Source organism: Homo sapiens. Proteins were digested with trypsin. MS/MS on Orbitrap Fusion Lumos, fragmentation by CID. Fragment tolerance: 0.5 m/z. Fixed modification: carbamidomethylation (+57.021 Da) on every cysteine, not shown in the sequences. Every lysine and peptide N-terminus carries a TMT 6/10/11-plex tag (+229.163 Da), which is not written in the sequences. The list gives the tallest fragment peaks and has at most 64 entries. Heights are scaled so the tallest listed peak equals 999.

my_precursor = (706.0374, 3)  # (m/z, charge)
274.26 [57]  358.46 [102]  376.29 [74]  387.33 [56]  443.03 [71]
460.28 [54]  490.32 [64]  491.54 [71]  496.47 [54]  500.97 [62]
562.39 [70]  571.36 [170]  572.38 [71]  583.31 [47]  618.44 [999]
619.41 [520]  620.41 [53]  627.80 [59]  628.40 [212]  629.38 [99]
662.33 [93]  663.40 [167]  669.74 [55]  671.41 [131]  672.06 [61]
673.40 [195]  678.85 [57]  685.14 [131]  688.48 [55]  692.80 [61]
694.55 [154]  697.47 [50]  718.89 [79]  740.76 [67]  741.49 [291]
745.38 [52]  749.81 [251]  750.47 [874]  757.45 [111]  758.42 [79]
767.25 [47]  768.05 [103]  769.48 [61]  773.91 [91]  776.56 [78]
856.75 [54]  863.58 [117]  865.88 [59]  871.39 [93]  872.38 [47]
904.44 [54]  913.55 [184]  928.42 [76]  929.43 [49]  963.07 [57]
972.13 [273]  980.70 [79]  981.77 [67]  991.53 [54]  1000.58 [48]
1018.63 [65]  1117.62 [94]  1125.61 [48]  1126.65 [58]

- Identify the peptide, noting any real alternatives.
  IFGAPPPSESM[Oxidation]EGPSLVR (confidence 99%)

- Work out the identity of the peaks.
  618.44 -> b4, 619.41 -> b4 M+1, 749.81 -> y14++, 628.40 -> y6, 571.36 -> y5, 671.41 -> b11-H2O++, 757.45 -> y7, 358.46 -> b5++, 629.38 -> y6 M+1, 572.38 -> y5 M+1, 490.32 -> b2, 274.26 -> y2, 387.33 -> y3, 991.53 -> y9, 904.44 -> y8, 496.47 -> y9++, 697.47 -> b5-H2O, 1125.61 -> b9

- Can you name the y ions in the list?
  y2, y3, y5, y6, y7, y8, y9 and y14.

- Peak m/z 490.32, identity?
  The peak at m/z 490.32 belongs to b2, i.e. the first 2 residues (IF), charge 1+.

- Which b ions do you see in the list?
  b2, b4, b5 and b9.